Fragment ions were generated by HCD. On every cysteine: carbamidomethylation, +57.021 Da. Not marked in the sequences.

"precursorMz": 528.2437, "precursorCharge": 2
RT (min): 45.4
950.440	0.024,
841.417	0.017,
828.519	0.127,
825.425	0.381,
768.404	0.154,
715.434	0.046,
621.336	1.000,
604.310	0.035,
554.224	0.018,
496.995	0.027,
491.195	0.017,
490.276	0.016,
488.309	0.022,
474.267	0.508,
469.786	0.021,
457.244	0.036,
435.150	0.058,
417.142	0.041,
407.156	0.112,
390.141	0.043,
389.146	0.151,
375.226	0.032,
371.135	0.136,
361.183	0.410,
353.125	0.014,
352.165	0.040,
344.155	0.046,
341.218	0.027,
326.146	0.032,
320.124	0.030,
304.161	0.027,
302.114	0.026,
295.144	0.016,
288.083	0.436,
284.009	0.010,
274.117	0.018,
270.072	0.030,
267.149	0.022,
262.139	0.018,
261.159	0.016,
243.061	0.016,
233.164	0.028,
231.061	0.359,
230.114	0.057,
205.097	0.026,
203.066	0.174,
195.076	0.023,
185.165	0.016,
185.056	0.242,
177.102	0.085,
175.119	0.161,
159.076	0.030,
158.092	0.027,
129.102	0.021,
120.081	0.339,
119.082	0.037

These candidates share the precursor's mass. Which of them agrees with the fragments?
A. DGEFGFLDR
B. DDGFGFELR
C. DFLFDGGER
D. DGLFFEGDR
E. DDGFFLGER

E

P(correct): 0.99
Marked peaks: 120.081 imm F, 158.092 y(1)-NH3, 175.119 y(1), 177.102 internal-GF-CO, 203.066 a(2), 205.097 internal-GF, 231.061 b(2), 233.164 internal-FL-CO, 261.159 internal-FL, 267.149 internal-FF-CO, 270.072 b(3)-H2O, 288.083 b(3), 295.144 internal-FF, 304.161 y(2), 320.124 internal-DGF, 344.155 y(3)-NH3, 352.165 internal-GFF, 361.183 y(3), 407.156 a(4), 417.142 b(4)-H2O, 435.150 b(4), 457.244 y(4)-NH3, 474.267 y(4), 604.310 y(5)-NH3, 621.336 y(5), 768.404 y(6), 825.425 y(7)